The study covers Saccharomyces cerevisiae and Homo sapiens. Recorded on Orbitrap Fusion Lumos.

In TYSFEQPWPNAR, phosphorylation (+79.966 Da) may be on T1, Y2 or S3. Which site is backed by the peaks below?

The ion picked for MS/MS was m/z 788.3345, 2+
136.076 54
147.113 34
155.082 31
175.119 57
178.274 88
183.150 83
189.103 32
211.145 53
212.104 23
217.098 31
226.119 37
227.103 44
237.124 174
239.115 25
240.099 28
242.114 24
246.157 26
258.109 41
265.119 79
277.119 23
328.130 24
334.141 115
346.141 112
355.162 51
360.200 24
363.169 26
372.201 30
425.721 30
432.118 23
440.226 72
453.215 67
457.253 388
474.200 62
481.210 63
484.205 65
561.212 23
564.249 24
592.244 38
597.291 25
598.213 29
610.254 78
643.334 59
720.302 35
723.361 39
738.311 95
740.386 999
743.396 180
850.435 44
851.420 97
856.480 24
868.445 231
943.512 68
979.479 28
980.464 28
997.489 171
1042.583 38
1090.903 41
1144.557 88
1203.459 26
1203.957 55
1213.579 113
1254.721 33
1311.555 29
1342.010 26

S3 fits b2 at 265.119 and y10 at 1311.555; the alternative, Y2, fails to. Ion evidence (b2 at 265.119 and y10 at 1311.555) fits S3, not T1. S3 is the modified position, so the peptide reads TYS[+79.9663]FEQPWPNAR.

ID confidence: firm, 99%
What each peak is: 136.076 imm. Y | 175.119 y1 | 212.104 internal-PN | 226.119 internal-QP | 237.124 a2 | 240.099 internal-EQ-H2O | 246.157 y2 | 258.109 internal-EQ | 265.119 b2 | 277.119 internal-FE | 334.141 b3-H3PO4 | 355.162 internal-EQP | 360.200 y3 | 432.118 b3 | 440.226 y4-NH3 | 457.253 y4 | 481.210 b4-H3PO4 | 610.254 b5-H3PO4 | 643.334 y5 | 723.361 y6-NH3 | 738.311 b6-H3PO4 | 740.386 y6 | 851.420 y7-NH3 | 868.445 y7 | 979.479 y8-H2O | 980.464 y8-NH3 | 997.489 y8 | 1144.557 y9 | 1213.579 y10-H3PO4 | 1311.555 y10